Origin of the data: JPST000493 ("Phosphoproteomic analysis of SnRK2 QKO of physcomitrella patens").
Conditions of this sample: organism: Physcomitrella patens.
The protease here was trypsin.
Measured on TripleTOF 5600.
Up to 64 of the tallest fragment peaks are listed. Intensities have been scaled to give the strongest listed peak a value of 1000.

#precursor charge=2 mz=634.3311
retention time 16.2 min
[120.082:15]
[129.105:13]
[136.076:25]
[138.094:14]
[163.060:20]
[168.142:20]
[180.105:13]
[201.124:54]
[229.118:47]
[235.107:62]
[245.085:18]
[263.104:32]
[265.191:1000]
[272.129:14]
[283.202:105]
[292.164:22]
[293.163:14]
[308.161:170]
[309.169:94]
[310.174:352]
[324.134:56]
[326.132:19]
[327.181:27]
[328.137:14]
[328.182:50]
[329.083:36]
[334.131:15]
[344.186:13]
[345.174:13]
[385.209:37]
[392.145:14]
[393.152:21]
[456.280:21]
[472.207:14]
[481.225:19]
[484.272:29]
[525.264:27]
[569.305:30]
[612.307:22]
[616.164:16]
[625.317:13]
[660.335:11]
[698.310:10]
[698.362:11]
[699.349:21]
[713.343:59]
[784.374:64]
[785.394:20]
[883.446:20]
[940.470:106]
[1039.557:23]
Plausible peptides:
1. DIVGVATSYQSK, probability 0.99
Modified residues: none
Calculated monoisotopic mass: 1266.6456 Da
Intensity explained: 33%
Fragment ions:
[120.082:15] = unknown
[129.105:13] = unknown
[136.076:25] = imm Y
[138.094:14] = unknown
[163.060:20] = unknown
[168.142:20] = unknown
[180.105:13] = unknown
[201.124:54] = a2
[229.118:47] = b2
[235.107:62] = unknown
[245.085:18] = unknown
[263.104:32] = unknown
[265.191:1000] = unknown
[272.129:14] = unknown
[283.202:105] = unknown
[292.164:22] = unknown
[293.163:14] = unknown
[308.161:170] = unknown
[309.169:94] = unknown
[310.174:352] = b3-H2O
[324.134:56] = unknown
[326.132:19] = unknown
[327.181:27] = unknown
[328.137:14] = unknown
[328.182:50] = b3
[329.083:36] = unknown
[334.131:15] = unknown
[344.186:13] = y3-H2O
[345.174:13] = y3-NH3
[385.209:37] = b4
[392.145:14] = unknown
[393.152:21] = unknown
[456.280:21] = a5
[472.207:14] = unknown
[481.225:19] = unknown
[484.272:29] = b5
[525.264:27] = y4
[569.305:30] = unknown
[612.307:22] = y5
[616.164:16] = unknown
[625.317:13] = prec-H2O++
[660.335:11] = unknown
[698.310:10] = unknown
[698.362:11] = unknown
[699.349:21] = unknown
[713.343:59] = y6
[784.374:64] = y7
[785.394:20] = unknown
[883.446:20] = y8
[940.470:106] = y9
[1039.557:23] = y10